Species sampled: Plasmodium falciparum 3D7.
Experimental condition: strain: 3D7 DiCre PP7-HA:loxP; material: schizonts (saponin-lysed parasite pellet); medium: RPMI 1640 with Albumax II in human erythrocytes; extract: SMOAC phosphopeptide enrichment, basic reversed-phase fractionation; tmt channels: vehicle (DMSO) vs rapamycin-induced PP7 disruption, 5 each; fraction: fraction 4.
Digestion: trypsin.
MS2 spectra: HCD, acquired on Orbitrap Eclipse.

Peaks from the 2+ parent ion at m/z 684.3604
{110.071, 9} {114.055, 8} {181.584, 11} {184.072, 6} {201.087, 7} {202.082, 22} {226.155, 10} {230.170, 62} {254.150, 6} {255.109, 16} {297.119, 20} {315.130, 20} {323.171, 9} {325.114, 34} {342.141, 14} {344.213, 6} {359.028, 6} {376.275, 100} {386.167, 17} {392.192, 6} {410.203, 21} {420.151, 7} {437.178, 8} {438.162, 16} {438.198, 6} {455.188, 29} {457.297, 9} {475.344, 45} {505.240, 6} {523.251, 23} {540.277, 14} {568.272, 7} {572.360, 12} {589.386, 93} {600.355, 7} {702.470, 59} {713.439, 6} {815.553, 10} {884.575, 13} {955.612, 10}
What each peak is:
| m/z | ion |
|---|---|
| 376.275 | y1 |
| 475.344 | y2 |
| 589.386 | y3 |
| 702.470 | y4 |
| 815.553 | y5 |
| 114.055 | b1 |
| 201.087 | b2 |
| 315.130 | b3 |
| 386.167 | b4 |
| 572.360 | y3-NH3 |
| 884.575 | y6-H3PO4 |
| 955.612 | y7-H3PO4 |
| 297.119 | b3-H2O |
| 455.188 | b5-H3PO4 |
| 568.272 | b6-H3PO4 |
| 184.072 | int(SN-H2O) |
| 202.082 | int(SN) |
| 230.170 | whole tag |
Shortlist:
* [+42.0106]-ASNAS[+79.9663]LLNVK[+229.1629]	confident, 99%
Chemical formula: C53[13C]4H100N14[15N]O21P; Mass error: +0.2 ppm; Matched intensity: 68%; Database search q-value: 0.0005; Protein match: Elongation factor 1-beta (PF3D7_0913200, Q8I320); Organism: Plasmodium falciparum; Stretches of unproven order: none